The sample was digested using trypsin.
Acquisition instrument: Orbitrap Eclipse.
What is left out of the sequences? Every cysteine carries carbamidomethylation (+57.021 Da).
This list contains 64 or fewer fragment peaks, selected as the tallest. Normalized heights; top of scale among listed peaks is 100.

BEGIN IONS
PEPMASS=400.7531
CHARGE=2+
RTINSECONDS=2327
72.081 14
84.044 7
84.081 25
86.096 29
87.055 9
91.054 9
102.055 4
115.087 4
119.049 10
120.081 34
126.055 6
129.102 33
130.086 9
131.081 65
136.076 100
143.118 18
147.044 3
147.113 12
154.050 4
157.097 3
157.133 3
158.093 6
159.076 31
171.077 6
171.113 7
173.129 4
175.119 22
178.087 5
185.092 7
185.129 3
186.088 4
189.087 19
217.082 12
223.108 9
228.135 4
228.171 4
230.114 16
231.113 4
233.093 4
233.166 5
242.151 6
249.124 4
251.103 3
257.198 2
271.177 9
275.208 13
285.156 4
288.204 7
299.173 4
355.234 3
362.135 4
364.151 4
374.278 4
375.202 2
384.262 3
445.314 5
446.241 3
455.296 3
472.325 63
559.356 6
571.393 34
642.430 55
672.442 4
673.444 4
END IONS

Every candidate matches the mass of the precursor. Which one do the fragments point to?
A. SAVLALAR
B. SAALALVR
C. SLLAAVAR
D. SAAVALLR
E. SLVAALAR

Option D. Match counts for b and y ions: 3 for A, 5 for B, 1 for C, 7 for D and 1 for E.

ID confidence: 99%
Labelled peaks: immonium V at 72.081, immonium L/I at 86.096, a2+ at 131.081, int. AV-CO at 143.118, int. AL-CO at 157.133, y1-NH3+ at 158.093, b2+ at 159.076, int. AV at 171.113, y1+ at 175.119, int. AL at 185.129, b3+ at 230.114, int. AAV at 242.151, y2-NH3+ at 271.177, y2+ at 288.204, int. AVAL at 355.234, y3-NH3+ at 384.262, y4-NH3+ at 455.296, y4+ at 472.325, y5+ at 571.393, y6+ at 642.430
Probably co-isolated: YSEFLNAVKK (3+, m/z 400.22): y1+ at 147.113, b2+ at 251.103, y2+ at 275.208, y3+ at 374.278, y4+ at 445.314, y5+ at 559.356, y6+ at 672.442